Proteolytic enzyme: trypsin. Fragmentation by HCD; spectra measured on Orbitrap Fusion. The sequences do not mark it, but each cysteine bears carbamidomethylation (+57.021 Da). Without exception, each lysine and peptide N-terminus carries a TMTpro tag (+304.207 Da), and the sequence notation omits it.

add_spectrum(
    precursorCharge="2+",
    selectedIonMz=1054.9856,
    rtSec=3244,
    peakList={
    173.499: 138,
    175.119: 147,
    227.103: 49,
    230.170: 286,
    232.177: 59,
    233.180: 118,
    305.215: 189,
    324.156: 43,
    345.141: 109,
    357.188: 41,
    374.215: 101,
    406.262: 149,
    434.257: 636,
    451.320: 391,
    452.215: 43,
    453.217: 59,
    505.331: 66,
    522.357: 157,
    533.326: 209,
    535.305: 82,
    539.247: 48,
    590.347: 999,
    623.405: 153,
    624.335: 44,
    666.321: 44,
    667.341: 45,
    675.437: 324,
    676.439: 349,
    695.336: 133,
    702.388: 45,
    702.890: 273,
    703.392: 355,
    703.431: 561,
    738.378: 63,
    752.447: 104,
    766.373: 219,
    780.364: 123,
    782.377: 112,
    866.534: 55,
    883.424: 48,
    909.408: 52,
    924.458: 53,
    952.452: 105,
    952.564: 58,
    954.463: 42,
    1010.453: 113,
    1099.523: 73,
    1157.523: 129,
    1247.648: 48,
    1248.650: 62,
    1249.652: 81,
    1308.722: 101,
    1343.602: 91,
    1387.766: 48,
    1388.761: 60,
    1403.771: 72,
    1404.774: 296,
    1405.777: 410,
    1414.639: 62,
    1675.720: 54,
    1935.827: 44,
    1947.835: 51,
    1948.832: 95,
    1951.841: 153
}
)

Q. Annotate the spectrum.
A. y1 = 175.119, whole tag = 305.215, internal TEN = 345.141, y3-NH3 = 357.188, y3 = 374.215, a1 = 406.262, b1 = 434.257, b2 = 535.305, y5 = 666.321, a3 = 667.341, b3 = 695.336, a4 = 738.378, b4 = 766.373, y6 = 780.364, y7 = 909.408, a5 = 924.458, b5 = 952.452, y8 = 1010.453, b6 = 1099.523, y9 = 1157.523, y10 = 1343.602, y11 = 1414.639, y13 = 1675.720

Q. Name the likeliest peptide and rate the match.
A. ETCAWFTENYEQAR - secure

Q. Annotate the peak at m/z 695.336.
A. Peak m/z 695.336 -> b3: the first 3 residues (ETC), charge 1+.

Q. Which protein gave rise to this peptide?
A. GDP-L-fucose synthase (Gfus, G3V762), residues 337 to 350.